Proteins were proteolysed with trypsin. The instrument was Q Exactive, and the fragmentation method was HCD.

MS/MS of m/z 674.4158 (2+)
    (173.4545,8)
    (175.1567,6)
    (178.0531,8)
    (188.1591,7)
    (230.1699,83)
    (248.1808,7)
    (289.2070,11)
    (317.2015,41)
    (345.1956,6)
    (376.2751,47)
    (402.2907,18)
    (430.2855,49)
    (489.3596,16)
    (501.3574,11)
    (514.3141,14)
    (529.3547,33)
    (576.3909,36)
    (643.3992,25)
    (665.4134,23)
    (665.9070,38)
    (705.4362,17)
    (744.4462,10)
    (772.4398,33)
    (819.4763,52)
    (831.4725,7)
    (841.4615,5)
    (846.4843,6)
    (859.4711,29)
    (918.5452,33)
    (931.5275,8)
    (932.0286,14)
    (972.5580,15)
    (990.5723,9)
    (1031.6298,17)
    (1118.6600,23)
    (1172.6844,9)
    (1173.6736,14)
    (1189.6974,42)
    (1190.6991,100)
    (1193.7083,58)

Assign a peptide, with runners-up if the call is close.
[TMT6plex]-SLVNESLK[TMT6plex] [almost certain, 99%]

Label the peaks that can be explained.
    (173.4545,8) [n/a]
    (175.1567,6) [n/a]
    (178.0531,8) [n/a]
    (188.1591,7) [n/a]
    (230.1699,83) [whole tag]
    (248.1808,7) [n/a]
    (289.2070,11) [a(1)]
    (317.2015,41) [b(1)]
    (345.1956,6) [n/a]
    (376.2751,47) [y(1)]
    (402.2907,18) [a(2)]
    (430.2855,49) [b(2)]
    (489.3596,16) [y(2)]
    (501.3574,11) [a(3)]
    (514.3141,14) [n/a]
    (529.3547,33) [b(3)]
    (576.3909,36) [y(3)]
    (643.3992,25) [b(4)]
    (665.4134,23) [precursor-18^2+]
    (665.9070,38) [precursor-17^2+]
    (705.4362,17) [y(4)]
    (744.4462,10) [a(5)]
    (772.4398,33) [b(5)]
    (819.4763,52) [y(5)]
    (831.4725,7) [a(6)]
    (841.4615,5) [b(6)-18]
    (846.4843,6) [n/a]
    (859.4711,29) [b(6)]
    (918.5452,33) [y(6)]
    (931.5275,8) [n/a]
    (932.0286,14) [n/a]
    (972.5580,15) [b(7)]
    (990.5723,9) [n/a]
    (1031.6298,17) [y(7)]
    (1118.6600,23) [n/a]
    (1172.6844,9) [n/a]
    (1173.6736,14) [n/a]
    (1189.6974,42) [n/a]
    (1190.6991,100) [n/a]
    (1193.7083,58) [n/a]

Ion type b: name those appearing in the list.
b1, b2, b3, b4, b5, b6 and b7.

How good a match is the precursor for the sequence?
By calculation the m/z is 674.4160, which means an error of -0.3 ppm.